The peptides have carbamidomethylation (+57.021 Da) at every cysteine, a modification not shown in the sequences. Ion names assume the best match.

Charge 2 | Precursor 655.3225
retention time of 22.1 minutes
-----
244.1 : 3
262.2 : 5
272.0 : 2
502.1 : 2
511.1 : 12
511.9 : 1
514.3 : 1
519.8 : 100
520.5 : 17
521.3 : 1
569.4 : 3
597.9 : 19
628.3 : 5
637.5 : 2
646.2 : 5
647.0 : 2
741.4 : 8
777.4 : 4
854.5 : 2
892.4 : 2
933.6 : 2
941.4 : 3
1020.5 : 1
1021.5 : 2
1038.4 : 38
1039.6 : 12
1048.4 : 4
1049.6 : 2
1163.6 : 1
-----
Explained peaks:
| m/z | ion |
|---|---|
| 262.2 | y2 |
| 514.3 | y4 |
| 628.3 | y5 |
| 741.4 | y6 |
| 854.5 | y7 |
| 941.4 | y8 |
| 1038.4 | y9 |
| 519.8 | y9²⁺ |
| 597.9 | y11²⁺ |
| 1048.4 | b10 |
| 1163.6 | b11 |
| 511.1 | y9-H2O²⁺ |
| 646.2 | prec-H2O²⁺ |
| 1039.6 | y9 13C |
Assignment: DGVPSIINHDDK (confident, 99%)
PTMs: none; Theoretical neutral mass: 1308.6310 Da; Mass error: -0.4 ppm; Taxon: Anaerotignum neopropionicum; Neutral mass: 1308.630 Da

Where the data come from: The study covers Acetobacterium wieringae and Anaerotignum neopropionicum DSM 3847. Cell pellets lysed in SDS buffer with sonication; 60 µg protein run shortly on SDS-PAGE, lane cut into four slices, reduced, alkylated, in-gel trypsin digested, C18 cleanup; nanoLC C18 reversed phase, LTQ-Orbitrap XL positive mode, data-dependent CID MS/MS, label-free quantitation. Conditions of this sample: strain: Acetobacterium wieringae strain JM + Anaerotignum neopropionicum DSM 3847; material: cell pellet; treatment: carbon monoxide with 20 mM acetate; medium: basal medium with 1 mM formate, 0.1 g/L yeast extract, 20 mM acetate, CO/N2/CO2 (50:30:20) headspace; time: day 15; extract: SDS lysate, in-gel trypsin digest; fraction: gel slice 1. The proteins were cleaved with trypsin. Fragmented by CID. Fragment tolerance: 0.5 m/z.